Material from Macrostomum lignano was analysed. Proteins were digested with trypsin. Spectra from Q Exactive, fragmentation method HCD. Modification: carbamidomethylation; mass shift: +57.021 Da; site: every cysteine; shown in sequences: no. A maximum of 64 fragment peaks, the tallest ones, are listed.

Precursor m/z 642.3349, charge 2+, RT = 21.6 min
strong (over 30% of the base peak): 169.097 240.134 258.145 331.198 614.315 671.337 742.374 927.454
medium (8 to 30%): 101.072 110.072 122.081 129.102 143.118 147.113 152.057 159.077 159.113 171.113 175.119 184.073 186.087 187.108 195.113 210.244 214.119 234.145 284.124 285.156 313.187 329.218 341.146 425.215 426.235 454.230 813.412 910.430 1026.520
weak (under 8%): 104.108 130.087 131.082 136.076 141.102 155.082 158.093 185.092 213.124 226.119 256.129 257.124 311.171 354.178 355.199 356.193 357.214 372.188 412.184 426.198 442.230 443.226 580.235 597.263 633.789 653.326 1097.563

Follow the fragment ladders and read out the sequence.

The precursor's neutral mass is 1282.655 Da, given m/z 642.3349 and charge 2+.

y series, C-terminal end first, starting from the mass of water plus a proton (19.018):
y1 147.113: +128.095 = K
y2 234.145: +87.032 = S
y3 331.198: +97.053 = P
y? 614.315: +283.117 = a gap (could be P + W, in either order)
y? 671.337: +57.022 = G
y? 742.374: +71.037 = A
y? 813.412: +71.038 = A
y? 927.454: +114.042 = N
y? 1026.520: +99.066 = V
y? 1097.563: +71.043 = A
Mass difference, last y ion to MH+: 186.10 = a gap (could be S + V, in either order)

b series | from N-terminus | start H+ (1.007):
b2 187.108: +186.101 = a gap (could be S + V, in either order)
b3 258.145: +71.037 = A
b4 357.214: +99.069 = V

Result: (186.101 Da)AVNAAG(283.117 Da)PSK, incomplete where a mass is shown.

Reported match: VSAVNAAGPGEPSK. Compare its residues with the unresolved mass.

The gap of 186.101 is VS, calculated 186.100.
The gap of 283.117 is PGE, calculated 283.117.
The peptide's calculated mass is 1282.652 Da.

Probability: 0.99
Peak assignments:
147.113: y1
234.145: y2
331.198: y3
614.315: y6
671.337: y7
742.374: y8
813.412: y9
927.454: y10
1026.520: y11
1097.563: y12
187.108: b2
258.145: b3
357.214: b4
129.102: y1-H2O
130.087: y1-NH3
313.187: y3-H2O
442.230: y4-H2O
910.430: y10-NH3
169.097: b2-H2O
240.134: b3-H2O
454.230: b5-NH3
653.326: b8-NH3
159.113: a2
329.218: a4
131.082: SA-CO internal
143.118: AV-CO internal
155.082: GP internal
158.093: NA-CO internal
159.077: SA internal
171.113: AV internal
185.092: PS internal
186.087: NA internal
214.119: VN internal
226.119: AGP internal
257.124: NAA internal
284.124: PGE internal
285.156: AVN internal
341.146: GPGE internal
356.193: AVNA internal
372.188: SAVN internal